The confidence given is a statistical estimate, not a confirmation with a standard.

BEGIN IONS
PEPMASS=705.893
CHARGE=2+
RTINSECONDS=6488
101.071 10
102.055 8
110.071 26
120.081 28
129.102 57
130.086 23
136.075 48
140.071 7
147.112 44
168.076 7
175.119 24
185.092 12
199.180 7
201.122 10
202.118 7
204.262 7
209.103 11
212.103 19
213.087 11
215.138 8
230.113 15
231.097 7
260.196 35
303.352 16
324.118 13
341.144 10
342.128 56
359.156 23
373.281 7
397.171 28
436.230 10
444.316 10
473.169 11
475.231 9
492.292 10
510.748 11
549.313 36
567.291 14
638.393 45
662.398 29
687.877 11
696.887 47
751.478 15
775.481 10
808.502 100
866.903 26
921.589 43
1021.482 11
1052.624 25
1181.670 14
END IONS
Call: QTEMLGLGHAILK
Confidence: high
Molecular formula: C62H107N17O18S
Monoisotopic mass: 1409.7701 Da
Cleavages seen: 10 of 12
Observed mass: 1409.771 Da
Order not fixed by the main ion series: Q1-T2, G8-H9
Peaks accounted for:
808.502,y8
129.102,y1-H2O
342.128,b3-NH3
696.887,precursor-H2O(2+)
638.393,y6
147.112,y1
921.589,y9
260.196,y2
110.071,immonium H
1052.624,y10
359.156,b3
130.086,y1-NH3
212.103,b2-H2O
751.478,y7
230.113,b2
567.291,b11-H2O(2+)
1181.670,y11
473.169,b4-NH3
510.748,b10-H2O(2+)
209.103,HA internal
1021.482,b10-NH3
213.087,b2-NH3
444.316,y4
101.071,a1
341.144,b3-H2O
475.231,b9-H2O(2+)
102.055,immonium E
373.281,y3
231.097,TE internal
202.118,a2

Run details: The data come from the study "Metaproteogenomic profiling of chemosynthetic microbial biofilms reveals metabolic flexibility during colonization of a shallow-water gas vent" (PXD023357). Sample details: organism: microbial mat metagenome (Epsilon- and Gammaproteobacteria); material: filamentous microbial biofilm; setting: shallow-water marine gas vent, about 3 m depth; extract: total protein, Laemmli buffer and urea, in-gel trypsin digest; method: label-free nanoLC-MS/MS, C18, Q Exactive HF, data-dependent acquisition. Proteolysis was carried out with trypsin.